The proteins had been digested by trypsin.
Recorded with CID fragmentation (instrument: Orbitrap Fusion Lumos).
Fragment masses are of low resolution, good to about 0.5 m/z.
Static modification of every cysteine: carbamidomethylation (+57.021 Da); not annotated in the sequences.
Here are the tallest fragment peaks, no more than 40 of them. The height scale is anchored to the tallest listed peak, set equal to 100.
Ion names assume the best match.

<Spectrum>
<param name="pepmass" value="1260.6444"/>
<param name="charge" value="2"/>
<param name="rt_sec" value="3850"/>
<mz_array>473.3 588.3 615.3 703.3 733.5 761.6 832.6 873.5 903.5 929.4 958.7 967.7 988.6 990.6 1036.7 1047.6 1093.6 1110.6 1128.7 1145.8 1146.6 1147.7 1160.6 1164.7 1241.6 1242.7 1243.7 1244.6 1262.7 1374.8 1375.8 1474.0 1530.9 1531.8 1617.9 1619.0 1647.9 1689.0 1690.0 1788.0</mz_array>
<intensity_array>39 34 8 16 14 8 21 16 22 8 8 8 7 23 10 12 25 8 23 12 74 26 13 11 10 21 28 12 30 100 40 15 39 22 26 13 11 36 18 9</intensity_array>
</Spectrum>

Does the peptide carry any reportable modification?
The answer is no.

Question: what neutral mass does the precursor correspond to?
The neutral mass is 2519.274 Da, from (m/z − 1.00728) × 2.

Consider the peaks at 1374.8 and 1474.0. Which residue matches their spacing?
The distance between the peaks is 99.2, which fits the residue mass of valine (V), 99.1.

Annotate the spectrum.
473.3 is y5; 588.3 is y6; 703.3 is y7; 733.5 is b7; 832.6 is b8; 873.5 is y9; 903.5 is b9; 990.6 is b10; 1036.7 is y10; 1047.6 is b11; 1093.6 is y11; 1128.7 is b12-H2O; 1146.6 is b12; 1147.7 is b12 13C; 1160.6 is y24 2+; 1164.7 is y12; 1242.7 is b13-NH3; 1243.7 is y13-H2O; 1244.6 is y13-H2O 13C; 1374.8 is y14; 1375.8 is y14 13C; 1474.0 is y15; 1530.9 is y16; 1531.8 is y16 13C; 1617.9 is y17; 1619.0 is y17 13C; 1647.9 is b17; 1689.0 is y18; 1690.0 is y18 13C; 1788.0 is y19

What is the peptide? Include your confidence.
AEVYAQAVASGVLPAGYAVDDGAAVR
Estimated probability: 0.99

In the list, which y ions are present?
y5, y6, y7, y9, y10, y11, y12, y14, y15, y16, y17, y18, y19 and y24.